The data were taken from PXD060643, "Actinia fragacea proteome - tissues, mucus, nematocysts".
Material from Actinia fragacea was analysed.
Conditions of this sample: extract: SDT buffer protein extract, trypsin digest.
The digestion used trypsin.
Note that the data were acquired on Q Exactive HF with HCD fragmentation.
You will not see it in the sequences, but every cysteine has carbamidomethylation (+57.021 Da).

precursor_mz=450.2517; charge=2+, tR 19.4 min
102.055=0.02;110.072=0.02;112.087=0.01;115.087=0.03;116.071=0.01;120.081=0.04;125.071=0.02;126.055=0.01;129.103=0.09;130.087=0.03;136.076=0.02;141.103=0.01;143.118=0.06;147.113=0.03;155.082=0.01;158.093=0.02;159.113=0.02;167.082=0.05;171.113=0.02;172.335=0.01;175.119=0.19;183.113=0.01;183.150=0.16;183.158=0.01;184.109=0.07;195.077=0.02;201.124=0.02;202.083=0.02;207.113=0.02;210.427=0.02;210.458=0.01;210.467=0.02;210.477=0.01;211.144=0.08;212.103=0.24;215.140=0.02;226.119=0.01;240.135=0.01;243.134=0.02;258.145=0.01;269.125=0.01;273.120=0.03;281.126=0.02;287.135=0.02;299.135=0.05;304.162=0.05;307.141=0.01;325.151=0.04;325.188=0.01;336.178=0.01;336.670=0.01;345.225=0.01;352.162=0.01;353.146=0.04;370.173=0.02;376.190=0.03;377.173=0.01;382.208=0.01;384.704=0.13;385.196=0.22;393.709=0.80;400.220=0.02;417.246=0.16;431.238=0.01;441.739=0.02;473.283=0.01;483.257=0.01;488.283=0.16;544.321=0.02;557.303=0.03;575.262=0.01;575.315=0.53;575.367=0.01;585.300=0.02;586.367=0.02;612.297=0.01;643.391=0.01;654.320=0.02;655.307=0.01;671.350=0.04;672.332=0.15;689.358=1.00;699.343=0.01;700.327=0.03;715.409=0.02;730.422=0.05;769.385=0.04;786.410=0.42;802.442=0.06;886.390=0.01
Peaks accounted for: y1 +R at 175.12 | y2 +E at 304.16 | y3 +L at 417.25 | y4 +A at 488.28 | y5 +S at 575.32 | y6 +N at 689.36 | y7 +P at 786.41 | y7(2+) at 393.71 | b2 +LP at 211.14 | b3 +N at 325.19 | b5 +SA at 483.26 | y1-NH3 at 158.09 | y2-NH3 at 287.14 | y3-NH3 at 400.22 | y5-H2O at 557.30 | y6-H2O at 671.35 | y6-NH3 at 672.33 | y6-H2O(2+) at 336.18 | y6-NH3(2+) at 336.67 | y7-NH3 at 769.39 | y7-H2O(2+) at 384.70 | y7-NH3(2+) at 385.20 | a2 at 183.15 | prec-NH3(2+) at 441.74 | internal PN-CO at 184.11 | internal NS at 202.08 | internal PN at 212.10 | internal LE-CO at 215.14 | internal LE at 243.13 | internal NSA at 273.12 | internal PNS-H2O at 281.13 | internal PNS at 299.14 | internal PNSA at 370.17 | internal PNSALE at 612.30 | E immonium at 102.06 | R-NH3 immonium at 112.09
Peptide matches:
1. LPNSALER (99%)
Chemical formula: C38H66N12O13
Mass error: +1.8 ppm
Matched intensity: 80%
Bonds covered: 7 of 7
Order taken from the database: none